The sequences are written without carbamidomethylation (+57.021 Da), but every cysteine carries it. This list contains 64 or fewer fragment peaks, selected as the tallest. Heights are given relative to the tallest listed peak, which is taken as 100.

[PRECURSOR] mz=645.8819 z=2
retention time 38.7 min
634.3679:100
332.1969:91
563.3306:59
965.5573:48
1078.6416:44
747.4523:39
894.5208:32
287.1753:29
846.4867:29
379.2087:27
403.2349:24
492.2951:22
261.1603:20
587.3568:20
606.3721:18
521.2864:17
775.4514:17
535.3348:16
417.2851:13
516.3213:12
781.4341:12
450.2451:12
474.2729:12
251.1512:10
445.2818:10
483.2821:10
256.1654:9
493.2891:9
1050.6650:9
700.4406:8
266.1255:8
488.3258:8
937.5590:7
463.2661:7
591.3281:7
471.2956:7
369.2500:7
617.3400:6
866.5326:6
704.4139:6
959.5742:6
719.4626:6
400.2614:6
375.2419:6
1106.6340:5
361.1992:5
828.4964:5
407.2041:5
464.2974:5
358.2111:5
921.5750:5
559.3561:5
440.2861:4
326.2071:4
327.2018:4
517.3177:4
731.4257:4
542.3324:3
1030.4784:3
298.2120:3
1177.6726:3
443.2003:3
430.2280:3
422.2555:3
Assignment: LAFLAALQHLPP
Confidence in the match: 99%
PTMs: none
Monoisotopic mass: 1289.7496 Da
Intensity explained: 50%
Bonds covered: 10 of 11
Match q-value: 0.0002
Observed mass: 1289.749 Da
Annotated peaks:
634.3679:100 "unassigned"
332.1969:91 "b3"
563.3306:59 "unassigned"
965.5573:48 "b9"
1078.6416:44 "b10"
747.4523:39 "unassigned"
894.5208:32 "unassigned"
287.1753:29 "unassigned"
846.4867:29 "y8"
379.2087:27 "int LQH"
403.2349:24 "int AFLA"
492.2951:22 "int LQHL"
261.1603:20 "unassigned"
587.3568:20 "b6"
606.3721:18 "unassigned"
521.2864:17 "unassigned"
775.4514:17 "y7"
535.3348:16 "unassigned"
417.2851:13 "a4"
516.3213:12 "b5"
781.4341:12 "unassigned"
450.2451:12 "int ALQH"
474.2729:12 "b9-H2O(2+)"
251.1512:10 "unassigned"
445.2818:10 "b4"
483.2821:10 "b9(2+)"
256.1654:9 "int LAA"
493.2891:9 "unassigned"
1050.6650:9 "unassigned"
700.4406:8 "b7"
266.1255:8 "unassigned"
488.3258:8 "a5"
937.5590:7 "a9"
463.2661:7 "y4"
591.3281:7 "y5"
471.2956:7 "unassigned"
369.2500:7 "int LAAL"
617.3400:6 "unassigned"
866.5326:6 "unassigned"
704.4139:6 "y6"
959.5742:6 "y9"
719.4626:6 "unassigned"
400.2614:6 "unassigned"
375.2419:6 "unassigned"
1106.6340:5 "y10"
361.1992:5 "unassigned"
828.4964:5 "b8"
407.2041:5 "unassigned"
464.2974:5 "unassigned"
358.2111:5 "unassigned"
921.5750:5 "unassigned"
559.3561:5 "unassigned"
440.2861:4 "unassigned"
326.2071:4 "y3"
327.2018:4 "unassigned"
517.3177:4 "unassigned"
731.4257:4 "unassigned"
542.3324:3 "unassigned"
1030.4784:3 "unassigned"
298.2120:3 "unassigned"
1177.6726:3 "y11"
443.2003:3 "unassigned"
430.2280:3 "unassigned"
422.2555:3 "unassigned"

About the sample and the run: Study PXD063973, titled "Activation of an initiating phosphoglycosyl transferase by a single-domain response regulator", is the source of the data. Species of origin: Myxococcus xanthus DK 1622. Sample details: strain: DK1622 background; material: cells. Proteolysis: trypsin. Precursors were fragmented using HCD; instrument: Orbitrap Exploris 480.